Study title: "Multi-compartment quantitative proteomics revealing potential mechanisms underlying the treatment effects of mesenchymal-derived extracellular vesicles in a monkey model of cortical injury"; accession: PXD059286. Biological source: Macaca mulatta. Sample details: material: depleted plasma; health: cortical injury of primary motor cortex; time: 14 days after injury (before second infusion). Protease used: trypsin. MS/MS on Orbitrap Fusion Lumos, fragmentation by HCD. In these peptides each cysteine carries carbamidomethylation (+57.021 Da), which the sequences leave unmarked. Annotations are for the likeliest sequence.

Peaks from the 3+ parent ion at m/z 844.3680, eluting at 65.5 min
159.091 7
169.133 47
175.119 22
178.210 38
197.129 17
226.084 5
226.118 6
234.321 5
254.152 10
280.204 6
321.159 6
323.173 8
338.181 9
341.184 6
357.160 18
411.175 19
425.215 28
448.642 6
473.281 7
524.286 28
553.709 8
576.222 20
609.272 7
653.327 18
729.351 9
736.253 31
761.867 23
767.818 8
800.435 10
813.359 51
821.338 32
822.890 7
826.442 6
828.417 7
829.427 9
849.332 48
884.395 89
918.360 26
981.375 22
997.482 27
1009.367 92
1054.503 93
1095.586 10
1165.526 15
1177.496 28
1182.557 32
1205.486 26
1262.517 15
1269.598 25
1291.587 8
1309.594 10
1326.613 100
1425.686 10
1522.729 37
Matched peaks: 175.119 [y1], 338.181 [y2], 425.215 [y3], 524.286 [y4], 653.327 [y5], 813.359 [y6], 884.395 [y7], 997.482 [y8], 1054.503 [y9], 1182.557 [y10], 1269.598 [y11], 1326.613 [y12], 1425.686 [y13], 1522.729 [y14], 761.867 [y14(2+)], 576.222 [b5], 736.253 [b6], 849.332 [b7], 1009.367 [b8], 553.709 [b9(2+)], 1205.486 [b10], 1262.517 [b11], 767.818 [b14(2+)], 321.159 [y2-NH3], 1165.526 [y10-NH3], 1309.594 [y12-NH3], 821.338 [a7], 981.375 [a8], 1177.496 [a10], 169.133 [PV-CO internal], 197.129 [PV internal], 254.152 [PVG internal], 341.184 [PVGS internal], 357.160 [CPV internal]
Leading candidate: GSRCDCICPVGSQGLACEVSYR 0.99
PTMs: only the fixed ones
Calculated monoisotopic mass: 2530.0821 Da